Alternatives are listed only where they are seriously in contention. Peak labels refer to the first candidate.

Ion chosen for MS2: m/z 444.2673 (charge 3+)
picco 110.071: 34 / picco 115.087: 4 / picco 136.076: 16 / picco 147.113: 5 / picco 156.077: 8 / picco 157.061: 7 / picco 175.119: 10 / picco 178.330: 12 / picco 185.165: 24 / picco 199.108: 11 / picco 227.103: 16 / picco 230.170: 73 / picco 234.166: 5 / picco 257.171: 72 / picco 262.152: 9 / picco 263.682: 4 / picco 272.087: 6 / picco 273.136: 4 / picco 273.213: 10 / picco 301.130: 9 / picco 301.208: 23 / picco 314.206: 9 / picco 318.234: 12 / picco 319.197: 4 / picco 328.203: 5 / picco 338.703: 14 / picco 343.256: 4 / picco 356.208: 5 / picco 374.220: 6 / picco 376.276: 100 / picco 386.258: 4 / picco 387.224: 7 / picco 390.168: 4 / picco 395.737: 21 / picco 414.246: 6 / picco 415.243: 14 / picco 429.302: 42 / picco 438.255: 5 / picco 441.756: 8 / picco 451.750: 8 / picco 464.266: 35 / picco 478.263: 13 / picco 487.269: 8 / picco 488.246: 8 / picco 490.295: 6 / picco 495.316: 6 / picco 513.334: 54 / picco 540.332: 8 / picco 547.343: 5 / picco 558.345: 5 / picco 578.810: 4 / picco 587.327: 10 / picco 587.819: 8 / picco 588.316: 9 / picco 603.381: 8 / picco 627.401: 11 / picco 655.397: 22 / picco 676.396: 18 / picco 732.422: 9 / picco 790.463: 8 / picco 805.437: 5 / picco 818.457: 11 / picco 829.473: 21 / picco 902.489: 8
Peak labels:
376.276	y1 +K(+229.16)
513.334	y2 +H
257.171	y2^2+
676.396	y3 +Y
338.703	y3^2+
805.437	y4 +E
902.489	y5 +P
451.750	y5^2+
429.302	b2 +AK(+229.16)
263.682	b3^2+ +P
655.397	b4 +E
328.203	b4^2+
818.457	b5 +Y
478.263	b6^2+ +H
319.197	b4-H2O^2+
627.401	a4
790.463	a5
199.108	int(PE-CO)
227.103	int(PE)
273.136	int(YH-CO)
301.130	int(YH)
390.168	int(PEY)
110.071	H immonium
136.076	Y immonium
230.170	intact tag
Leading candidate: AK(+229.16)PEYHK(+229.16)
Probability correct: 95%
Alternative assignments: nothing close
Modified residues: a TMT 6/10/11-plex tag on K2 and a TMT 6/10/11-plex tag on K7; Calculated monoisotopic mass: 1329.7811 Da; Cleavages seen: 5 of 6; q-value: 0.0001; Protein: Vigilin (HDLBP, Q00341); Residues: 734-740; Species: Homo sapiens; Precursor neutral mass: 1329.780 Da; Order not shown by the fragments: A1-K2

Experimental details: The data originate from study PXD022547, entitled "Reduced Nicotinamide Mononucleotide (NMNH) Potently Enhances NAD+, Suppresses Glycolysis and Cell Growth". Organism: Homo sapiens. Conditions of this sample: material: cultured cells. Protease for the digest: trypsin. Instrument: Orbitrap Fusion Lumos; fragmentation: HCD.